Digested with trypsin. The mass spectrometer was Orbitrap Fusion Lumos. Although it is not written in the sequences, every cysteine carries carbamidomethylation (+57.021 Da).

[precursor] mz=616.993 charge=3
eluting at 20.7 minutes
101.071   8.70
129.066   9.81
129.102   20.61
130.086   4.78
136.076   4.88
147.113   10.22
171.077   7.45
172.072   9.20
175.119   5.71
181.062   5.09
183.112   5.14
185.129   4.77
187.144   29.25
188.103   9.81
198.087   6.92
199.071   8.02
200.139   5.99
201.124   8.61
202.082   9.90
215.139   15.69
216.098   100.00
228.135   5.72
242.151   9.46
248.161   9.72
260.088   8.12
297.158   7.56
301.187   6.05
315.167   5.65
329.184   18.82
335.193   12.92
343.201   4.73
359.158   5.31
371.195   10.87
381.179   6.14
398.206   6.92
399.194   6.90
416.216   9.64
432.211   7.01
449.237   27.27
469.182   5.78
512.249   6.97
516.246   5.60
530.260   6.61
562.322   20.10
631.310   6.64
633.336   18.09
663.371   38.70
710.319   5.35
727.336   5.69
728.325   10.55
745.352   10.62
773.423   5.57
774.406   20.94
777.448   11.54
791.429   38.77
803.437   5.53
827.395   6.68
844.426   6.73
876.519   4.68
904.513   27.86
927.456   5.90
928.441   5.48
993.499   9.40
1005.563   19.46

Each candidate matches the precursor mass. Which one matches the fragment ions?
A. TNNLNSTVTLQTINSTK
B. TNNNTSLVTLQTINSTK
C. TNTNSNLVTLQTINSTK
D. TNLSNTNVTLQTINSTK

D
Compare the matched b and y ions: 12 for A, 12 for B, 12 for C and 16 for D.

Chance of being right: 99%
Ion assignments: {"b2": 216.098, "y7": 791.429, "y6": 663.371, "internal TL-CO": 187.144, "y8": 904.513, "y4": 449.237, "y7-NH3": 774.406, "y1-H2O": 129.102, "y5": 562.322, "y9": 1005.563, "b3": 329.184, "internal TL": 215.139, "y3": 335.193, "b7": 745.352, "b7-NH3": 728.325, "y1": 147.113, "internal SN": 202.082, "a2": 188.103, "y2": 248.161, "b4": 416.216, "internal LQ": 242.151, "imm(Q)": 101.071, "internal LS": 201.124, "b2-NH3": 199.071, "internal NLS-H2O": 297.158, "y4-NH3": 432.211, "b5-H2O": 512.249, "b2-H2O": 198.087, "b4-H2O": 398.206, "b8": 844.426, "b8-NH3": 827.395, "b6": 631.310, "b5": 530.260, "a3": 301.187, "internal NL-CO": 200.139, "b9-H2O": 927.456, "internal NL": 228.135, "b7-H2O": 727.336, "internal NLS": 315.167, "y7-H2O": 773.423, "b9-NH3": 928.441, "internal LS-H2O": 183.112, "y1-NH3": 130.086, "internal TLQ": 343.201}